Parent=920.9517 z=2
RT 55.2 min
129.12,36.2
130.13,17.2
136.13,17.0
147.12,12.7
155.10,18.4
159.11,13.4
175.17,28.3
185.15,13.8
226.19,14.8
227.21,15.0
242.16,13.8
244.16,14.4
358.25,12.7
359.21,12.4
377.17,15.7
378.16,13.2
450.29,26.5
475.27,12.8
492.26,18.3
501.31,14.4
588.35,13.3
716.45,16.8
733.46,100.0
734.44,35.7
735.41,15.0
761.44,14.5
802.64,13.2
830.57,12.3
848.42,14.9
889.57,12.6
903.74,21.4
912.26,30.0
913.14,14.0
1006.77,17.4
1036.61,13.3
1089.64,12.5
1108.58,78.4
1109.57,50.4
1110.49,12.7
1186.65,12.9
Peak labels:
* 175.17 = y1 +R
* 450.29 = y4 +GFA
* 733.46 = y7 +GPE
* 1089.64 = y10 +LQD
* 377.17 = b3 +GYR
* 492.26 = b4 +D
* 1108.58 = b9
* 475.27 = b4-NH3
* 588.35 = b5-NH3
* 848.42 = y8 or b7-NH3
* 912.26 = p-H2O(2+)
* 136.13 = immonium Y
* 734.44 = y7 iso1
* 1109.57 = b9 iso1
Putative peptide: GYRDLFLQDGPEGFAR, 0.90
Modifications: none
Bond coverage: 6 of 15
Observed mass: 1839.889 Da
Stretches of unproven order: G1-R3, L5-F6, L7-D9, G10-E12, G13-A15

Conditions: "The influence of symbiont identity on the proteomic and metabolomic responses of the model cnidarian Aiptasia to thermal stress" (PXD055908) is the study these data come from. Origin (species): Exaiptasia diaphana. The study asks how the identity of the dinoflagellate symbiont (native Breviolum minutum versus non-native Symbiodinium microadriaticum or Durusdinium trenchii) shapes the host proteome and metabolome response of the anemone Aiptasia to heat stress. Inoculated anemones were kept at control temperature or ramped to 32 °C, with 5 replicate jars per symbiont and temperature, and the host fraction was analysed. For digestion, trypsin was used. Acquired on Orbitrap Fusion Lumos with HCD. Fragment m/z values are accurate only to about 0.5.